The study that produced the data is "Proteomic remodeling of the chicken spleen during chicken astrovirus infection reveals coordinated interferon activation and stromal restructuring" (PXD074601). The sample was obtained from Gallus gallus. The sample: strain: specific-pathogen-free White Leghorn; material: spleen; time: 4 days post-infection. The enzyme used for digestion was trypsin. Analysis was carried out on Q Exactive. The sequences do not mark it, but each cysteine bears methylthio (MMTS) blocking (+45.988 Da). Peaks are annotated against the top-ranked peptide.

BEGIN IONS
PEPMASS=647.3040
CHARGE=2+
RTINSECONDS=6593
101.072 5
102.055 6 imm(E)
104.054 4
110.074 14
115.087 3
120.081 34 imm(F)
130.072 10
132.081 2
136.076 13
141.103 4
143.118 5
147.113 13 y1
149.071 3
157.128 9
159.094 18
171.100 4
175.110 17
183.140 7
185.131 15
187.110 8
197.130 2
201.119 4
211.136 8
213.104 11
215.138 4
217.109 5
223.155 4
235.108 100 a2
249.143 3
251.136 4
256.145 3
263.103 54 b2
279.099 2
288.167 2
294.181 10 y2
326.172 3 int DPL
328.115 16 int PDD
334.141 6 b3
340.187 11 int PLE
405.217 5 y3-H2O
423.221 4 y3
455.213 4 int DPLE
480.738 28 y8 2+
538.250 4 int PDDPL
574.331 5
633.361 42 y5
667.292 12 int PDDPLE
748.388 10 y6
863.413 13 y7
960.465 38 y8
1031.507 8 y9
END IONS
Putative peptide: DFAPDDPLEFK 0.99
Modified residues: none
Molecular formula: C60H84N12O20
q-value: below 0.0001
Protein: Integrin alpha-V (ITGAV, P26008)
Organism: Gallus gallus
Precursor neutral mass: 1292.593 Da